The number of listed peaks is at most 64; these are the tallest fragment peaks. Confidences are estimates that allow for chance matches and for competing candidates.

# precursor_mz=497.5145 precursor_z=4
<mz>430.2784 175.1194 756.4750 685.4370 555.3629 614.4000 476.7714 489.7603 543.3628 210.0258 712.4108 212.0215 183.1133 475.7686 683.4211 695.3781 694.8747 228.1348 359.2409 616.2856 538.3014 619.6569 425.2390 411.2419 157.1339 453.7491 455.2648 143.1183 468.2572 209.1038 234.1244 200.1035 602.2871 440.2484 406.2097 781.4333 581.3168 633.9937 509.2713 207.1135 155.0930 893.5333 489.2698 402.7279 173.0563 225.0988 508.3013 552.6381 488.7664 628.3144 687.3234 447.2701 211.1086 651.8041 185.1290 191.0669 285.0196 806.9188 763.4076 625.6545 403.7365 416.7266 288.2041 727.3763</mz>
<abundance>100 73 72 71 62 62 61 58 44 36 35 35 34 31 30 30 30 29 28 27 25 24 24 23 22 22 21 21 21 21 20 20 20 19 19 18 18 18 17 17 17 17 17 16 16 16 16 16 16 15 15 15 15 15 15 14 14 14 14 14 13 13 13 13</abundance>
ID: LNFSHGTHEAHAAAIAAIR, probability 99%
PTMs: none
Formula: C87H135N29O25
Precursor error: +5.3 ppm
Explained intensity: 47%
Backbone bonds with an ion: 13 of 18
Measured neutral mass: 1986.029 Da
Explained peaks: 157.13: int AI-CO, 175.12: y1, 185.13: int AI, 209.10: int AH, 211.11: b2-NH3, 225.10: int SH, 228.13: b2, 288.20: y2, 359.24: y3, 430.28: y4, 447.27: y9++, 509.27: y15+++, 538.30: y11-H2O++, 543.36: y5, 614.40: y6, 616.29: b11++, 651.80: b12++, 685.44: y7, 687.32: b13++, 694.87: y14++, 695.38: y14++ M+1, 756.48: y8, 763.41: y15++, 806.92: y16++, 893.53: y9

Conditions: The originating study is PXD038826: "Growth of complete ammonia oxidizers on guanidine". Sample from Candidatus Nitrospira inopinata. Peptides were produced with trypsin as the protease. Instrument: Q Exactive HF (fragmentation by HCD).